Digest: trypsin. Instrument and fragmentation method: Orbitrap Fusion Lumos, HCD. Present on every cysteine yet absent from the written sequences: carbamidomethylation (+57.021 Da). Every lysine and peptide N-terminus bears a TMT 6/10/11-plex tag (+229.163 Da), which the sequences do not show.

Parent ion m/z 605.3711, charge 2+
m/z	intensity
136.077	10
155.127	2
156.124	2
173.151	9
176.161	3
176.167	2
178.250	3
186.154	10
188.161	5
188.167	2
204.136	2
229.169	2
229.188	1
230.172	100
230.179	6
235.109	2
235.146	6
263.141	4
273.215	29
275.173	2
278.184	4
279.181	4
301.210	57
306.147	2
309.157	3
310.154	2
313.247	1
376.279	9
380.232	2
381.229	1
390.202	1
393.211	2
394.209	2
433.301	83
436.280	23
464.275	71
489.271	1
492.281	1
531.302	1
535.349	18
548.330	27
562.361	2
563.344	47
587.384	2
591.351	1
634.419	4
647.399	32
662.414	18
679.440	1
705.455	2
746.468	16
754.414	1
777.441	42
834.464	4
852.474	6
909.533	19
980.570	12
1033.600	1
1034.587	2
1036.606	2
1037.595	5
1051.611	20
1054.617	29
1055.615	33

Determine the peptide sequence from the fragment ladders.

The neutral mass calculated from the precursor m/z 605.3711 and charge 2+ is 1208.728 Da.

The y series is read from the C-terminus and starts from water plus a proton (19.018):
y1 376.279: +357.261 = K(+229.16)
y2 433.301: +57.022 = G
y3 548.330: +115.029 = D
y4 647.399: +99.069 = V
y5 746.468: +99.069 = V
y6 909.533: +163.065 = Y
From the final y ion to the full peptide (MH+): 300.20 = A with the terminal +229.16

From the N-terminus, the b series, with one proton (1.007) as its origin:
b1 301.210: +300.203 = A with the terminal +229.16
b2 464.275: +163.065 = Y
b3 563.344: +99.069 = V
b4 662.414: +99.070 = V
b5 777.441: +115.027 = D
b6 834.464: +57.023 = G
Beyond the last b ion, up to the whole peptide (MH+, less water): 357.26 = K(+229.16)

Calculated mass 1208.717 Da; matched peptide AYVVDGK.

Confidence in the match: 99%
Peak identities: 136.077 immonium Y; 230.172 whole tag; 235.146 internal YV-CO; 263.141 internal YV; 273.215 a1; 301.210 b1; 376.279 y1; 433.301 y2; 436.280 a2; 464.275 b2; 531.302 y3-NH3; 535.349 a3; 548.330 y3; 563.344 b3; 634.419 a4; 647.399 y4; 662.414 b4; 746.468 y5; 777.441 b5; 834.464 b6; 909.533 y6